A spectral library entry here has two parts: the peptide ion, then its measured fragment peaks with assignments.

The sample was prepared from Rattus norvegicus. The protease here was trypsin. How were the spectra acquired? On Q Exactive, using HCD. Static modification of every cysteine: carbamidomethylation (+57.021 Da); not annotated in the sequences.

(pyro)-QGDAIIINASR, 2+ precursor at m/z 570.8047
143.118	12	?
147.043	8	?
147.113	28	?
157.134	7	?
158.093	11	y1-NH3
159.092	18	?
167.093	11	?
169.098	7	?
169.134	11	?
170.060	15	?
171.113	21	?
172.048	8	?
173.129	9	?
175.119	42	y1
183.112	8	?
183.149	9	?
185.164	10	?
186.088	12	?
187.145	12	?
197.165	7	?
199.181	15	?
201.124	20	?
207.114	10	?
212.621	11	?
213.161	6	?
215.138	9	?
217.098	10	?
227.175	11	?
228.135	7	?
233.165	15	?
244.093	9	int. GDA
258.109	11	?
258.144	10	?
261.159	7	?
262.150	8	y2
284.088	28	b3
300.134	22	?
300.805	14	?
311.173	8	?
318.144	43	?
327.130	30	a4
333.185	8	y3
336.156	6	?
347.217	9	?
355.125	52	b4
381.169	9	?
428.288	21	?
440.212	25	a5
447.229	22	y4
468.208	15	b5
486.267	7	?
528.325	8	?
559.223	7	?
560.316	42	y5
561.310	6	?
565.338	8	?
596.374	15	?
673.396	85	y6
693.430	100	?
756.312	7	?
757.397	14	?
786.481	12	y7
858.464	14	?
954.489	11	?
Match confidence: 99%